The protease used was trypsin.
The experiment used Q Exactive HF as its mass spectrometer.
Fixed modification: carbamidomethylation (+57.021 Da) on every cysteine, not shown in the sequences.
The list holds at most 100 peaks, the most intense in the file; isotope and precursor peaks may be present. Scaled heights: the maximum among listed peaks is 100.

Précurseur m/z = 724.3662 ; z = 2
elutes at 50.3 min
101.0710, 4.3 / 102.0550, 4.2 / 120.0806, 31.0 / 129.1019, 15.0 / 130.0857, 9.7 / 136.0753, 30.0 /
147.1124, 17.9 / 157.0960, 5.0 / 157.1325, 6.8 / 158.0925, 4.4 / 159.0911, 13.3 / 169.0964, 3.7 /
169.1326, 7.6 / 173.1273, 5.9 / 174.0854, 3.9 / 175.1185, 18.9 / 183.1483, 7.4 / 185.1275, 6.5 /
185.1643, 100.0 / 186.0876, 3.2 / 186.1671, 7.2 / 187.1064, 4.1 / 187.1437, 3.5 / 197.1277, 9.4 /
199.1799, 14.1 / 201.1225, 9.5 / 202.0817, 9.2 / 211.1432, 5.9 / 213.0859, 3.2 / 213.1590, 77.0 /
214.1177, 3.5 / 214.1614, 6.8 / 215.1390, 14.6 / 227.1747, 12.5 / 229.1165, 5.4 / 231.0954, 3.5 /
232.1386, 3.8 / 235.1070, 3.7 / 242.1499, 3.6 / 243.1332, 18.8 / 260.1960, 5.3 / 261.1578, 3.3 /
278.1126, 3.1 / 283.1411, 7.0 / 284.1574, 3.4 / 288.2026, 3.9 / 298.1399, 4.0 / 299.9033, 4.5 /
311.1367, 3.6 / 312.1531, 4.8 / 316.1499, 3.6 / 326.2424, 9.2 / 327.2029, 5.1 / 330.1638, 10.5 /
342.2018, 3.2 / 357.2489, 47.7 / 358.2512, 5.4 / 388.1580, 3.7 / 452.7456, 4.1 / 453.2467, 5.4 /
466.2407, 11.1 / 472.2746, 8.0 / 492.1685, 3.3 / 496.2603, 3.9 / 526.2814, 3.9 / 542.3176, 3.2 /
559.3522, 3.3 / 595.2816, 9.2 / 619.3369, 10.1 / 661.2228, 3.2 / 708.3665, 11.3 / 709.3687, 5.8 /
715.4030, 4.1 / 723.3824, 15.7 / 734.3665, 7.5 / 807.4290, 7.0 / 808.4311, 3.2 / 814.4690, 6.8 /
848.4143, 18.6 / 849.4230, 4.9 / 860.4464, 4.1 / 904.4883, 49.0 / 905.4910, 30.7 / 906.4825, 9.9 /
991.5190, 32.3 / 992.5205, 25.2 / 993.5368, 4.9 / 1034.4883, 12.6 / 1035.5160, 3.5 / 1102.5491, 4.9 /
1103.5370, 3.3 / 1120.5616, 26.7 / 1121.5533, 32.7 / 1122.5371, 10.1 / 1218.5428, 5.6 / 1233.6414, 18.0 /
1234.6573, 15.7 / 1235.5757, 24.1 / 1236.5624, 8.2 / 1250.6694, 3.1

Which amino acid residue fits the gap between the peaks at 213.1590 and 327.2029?
For a gap of 114.0439, the match is asparagine (N), with residue mass 114.0429.

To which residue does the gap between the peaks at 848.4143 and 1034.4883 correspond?
A gap of 186.0740 fits tryptophan (W), residue mass 186.0793.

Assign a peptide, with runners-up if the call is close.
IVNSWNDFDPLK [secure]

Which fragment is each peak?
147.1124  y1
260.1960  y2
357.2489  y3
472.2746  y4
619.3369  y5
734.3665  y6
848.4143  y7
1034.4883  y8
1235.5757  y10
213.1590  b2
327.2029  b3
129.1019  y1-H2O
130.0857  y1-NH3
1218.5428  y10-NH3
185.1643  a2
388.1580  internal NSW
492.1685  internal NDFD
120.0806  Imm-F
159.0911  Imm-W
186.1671  a2 isotope
214.1614  b2 isotope
358.2512  y3 isotope
849.4230  y7 isotope